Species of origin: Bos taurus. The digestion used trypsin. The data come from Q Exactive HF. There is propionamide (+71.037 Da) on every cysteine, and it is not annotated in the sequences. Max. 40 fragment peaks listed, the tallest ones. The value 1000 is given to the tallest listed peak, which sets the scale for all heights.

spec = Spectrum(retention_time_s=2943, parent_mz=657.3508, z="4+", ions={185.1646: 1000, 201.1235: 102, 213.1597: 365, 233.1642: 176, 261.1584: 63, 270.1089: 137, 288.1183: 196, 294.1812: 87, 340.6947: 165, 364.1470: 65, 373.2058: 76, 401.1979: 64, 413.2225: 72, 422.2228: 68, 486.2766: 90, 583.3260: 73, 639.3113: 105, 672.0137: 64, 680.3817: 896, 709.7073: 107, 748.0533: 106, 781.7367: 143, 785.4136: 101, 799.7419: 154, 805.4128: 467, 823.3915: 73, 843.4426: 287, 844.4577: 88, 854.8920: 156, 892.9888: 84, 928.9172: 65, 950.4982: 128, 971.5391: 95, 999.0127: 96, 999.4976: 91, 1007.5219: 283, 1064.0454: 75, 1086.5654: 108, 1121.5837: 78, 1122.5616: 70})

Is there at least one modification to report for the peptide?
Nope.

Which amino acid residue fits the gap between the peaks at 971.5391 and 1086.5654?
Difference 115.0263, in line with aspartate (D) (residue mass 115.0269).

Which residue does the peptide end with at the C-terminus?
R = arginine.

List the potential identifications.
  VIATDINDSKLQELDKYPGIHTR (prob. 99%)

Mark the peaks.
413.22 [y3], 583.33 [y5], 680.38 [y6], 340.69 [y6++], 843.44 [y7], 422.22 [y7++], 971.54 [y8], 486.28 [y8++], 1086.57 [y9], 785.41 [y13++], 892.99 [y15++], 950.50 [y16++], 1007.52 [y17++], 672.01 [y17+++], 1064.05 [y18++], 709.71 [y18+++], 1121.58 [y19++], 748.05 [y19+++], 781.74 [y20+++], 805.41 [y21+++], 213.16 [b2], 999.01 [y17-NH3++], 185.16 [a2], 270.11 [int ATD-H2O], 288.12 [int ATD]

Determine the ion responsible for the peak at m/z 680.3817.
The ion observed at m/z 680.3817 is y6. It represents the last 6 residues (PGIHTR), charge 1+.

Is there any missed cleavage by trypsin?
2; cleavage was missed after K10 and K16.

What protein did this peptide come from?
Dehydrogenase/reductase SDR family member 6 (BDH2, Q3T046), residues 33 to 55.